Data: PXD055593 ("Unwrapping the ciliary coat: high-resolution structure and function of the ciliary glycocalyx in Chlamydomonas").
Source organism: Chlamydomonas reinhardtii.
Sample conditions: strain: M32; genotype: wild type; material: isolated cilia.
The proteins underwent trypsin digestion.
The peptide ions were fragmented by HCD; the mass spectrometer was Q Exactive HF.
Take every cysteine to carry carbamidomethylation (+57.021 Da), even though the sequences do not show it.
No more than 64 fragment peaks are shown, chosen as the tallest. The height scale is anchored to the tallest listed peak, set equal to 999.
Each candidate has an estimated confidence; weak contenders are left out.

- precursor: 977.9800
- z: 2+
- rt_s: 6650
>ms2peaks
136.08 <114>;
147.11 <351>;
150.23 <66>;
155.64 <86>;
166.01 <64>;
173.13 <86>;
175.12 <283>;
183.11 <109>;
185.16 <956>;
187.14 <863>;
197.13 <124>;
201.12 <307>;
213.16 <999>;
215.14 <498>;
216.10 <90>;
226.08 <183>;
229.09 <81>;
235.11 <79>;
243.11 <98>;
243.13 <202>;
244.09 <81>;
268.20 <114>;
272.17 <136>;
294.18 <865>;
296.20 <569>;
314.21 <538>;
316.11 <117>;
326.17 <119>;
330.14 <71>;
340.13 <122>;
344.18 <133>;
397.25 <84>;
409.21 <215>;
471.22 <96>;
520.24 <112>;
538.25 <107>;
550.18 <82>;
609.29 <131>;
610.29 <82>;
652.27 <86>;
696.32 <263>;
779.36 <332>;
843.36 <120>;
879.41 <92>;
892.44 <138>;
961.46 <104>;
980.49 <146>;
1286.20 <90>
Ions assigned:
y1 +K	147.11
y2 +F	294.18
y3 +D	409.21
y4 +E	538.25
y5 +A	609.29
y6 +S	696.32
y7 +M[Oxidation]	843.36
b2 +LV	213.16
b3 +T	314.21
y4-H2O	520.24
y7-CH4SO	779.36
y8-CH4SO	892.44
b3-H2O	296.20
a2	185.16
internal-VT-CO	173.13
internal-VT-H2O	183.11
internal-TL-CO	187.14
internal-TL-H2O	197.13
internal-VT	201.12
internal-TL	215.14
internal-QS	216.10
internal-EN-H2O	226.08
internal-NN	229.09
internal-NQ	243.11
internal-LE	243.13
internal-EN	244.09
internal-AED	316.11
internal-TLE-H2O	326.17
internal-NQS	330.14
internal-TLE	344.18
internal-LENN	471.22
Peptide: LVTLENNQSLM[Oxidation]SAEDFK
Certainty: high
Modifications: oxidation on M11
Theoretical neutral mass: 1953.9354 Da
Precursor error: +5.2 ppm
Cleavages seen: 9 of 16
Taxon: Chlamydomonas reinhardtii
Measured neutral mass: 1953.945 Da